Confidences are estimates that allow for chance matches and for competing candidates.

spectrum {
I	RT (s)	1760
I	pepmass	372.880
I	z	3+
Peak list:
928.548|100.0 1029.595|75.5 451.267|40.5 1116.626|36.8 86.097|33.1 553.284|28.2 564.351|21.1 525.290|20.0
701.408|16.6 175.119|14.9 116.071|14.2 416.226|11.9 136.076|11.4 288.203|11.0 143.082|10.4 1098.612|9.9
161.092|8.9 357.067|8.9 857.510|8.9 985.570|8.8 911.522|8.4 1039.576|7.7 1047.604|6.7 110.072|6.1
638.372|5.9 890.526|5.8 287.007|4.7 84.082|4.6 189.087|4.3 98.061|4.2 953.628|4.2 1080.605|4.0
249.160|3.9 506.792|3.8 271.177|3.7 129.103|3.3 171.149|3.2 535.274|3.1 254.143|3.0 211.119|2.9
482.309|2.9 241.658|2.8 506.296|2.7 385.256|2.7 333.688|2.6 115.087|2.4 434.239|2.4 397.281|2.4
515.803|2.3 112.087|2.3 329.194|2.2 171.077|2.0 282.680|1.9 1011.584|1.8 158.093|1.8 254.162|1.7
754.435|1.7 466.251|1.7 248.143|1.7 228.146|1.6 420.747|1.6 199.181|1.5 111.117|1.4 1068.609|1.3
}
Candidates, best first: {"STARHLYLR": "very high, 99%"}
Formula: C49H81N17O13
Monoisotopic mass: 1115.6200 Da
Share of listed intensity explained: 78%
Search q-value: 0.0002
From protein: Small ribosomal subunit protein eS19 (RPS19, P39019)
Protein positions: 59-67
Species: Homo sapiens
Order not shown by the fragments: none
Interpreted peaks: 175.119 y(1) +R | 288.203 y(2) +L | 451.267 y(3) +Y | 564.351 y(4) +L | 282.680 y(4)(2+) | 701.408 y(5) +H | 857.510 y(6) +R | 928.548 y(7) +A | 1029.595 y(8) +T | 189.087 b(2) +ST | 416.226 b(4) +AR | 553.284 b(5) +H | 333.688 b(6)(2+) +L | 158.093 y(1)-NH3 | 271.177 y(2)-NH3 | 434.239 y(3)-NH3 | 420.747 y(6)-NH3(2+) | 911.522 y(7)-NH3 | 1011.584 y(8)-H2O | 506.296 y(8)-H2O(2+) | 506.792 y(8)-NH3(2+) | 171.077 b(2)-H2O | 535.274 b(5)-H2O | 161.092 a(2) | 525.290 a(5) | 1116.626 p | 228.146 internal-AR | 329.194 internal-TAR | 466.251 internal-TARH | 86.097 immonium L/I | 110.072 immonium H | 112.087 immonium R-NH3 | 136.076 immonium Y

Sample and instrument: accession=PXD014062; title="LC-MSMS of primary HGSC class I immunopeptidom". The sample was taken from Homo sapiens. Experimental condition: material: ovarian tumor tissue; clinical group: high-grade serous ovarian carcinoma; extract: MHC class I immunoprecipitated peptides (W6/32). The peptides went into the measurement without being digested by a protease. Data were collected on Q Exactive HF.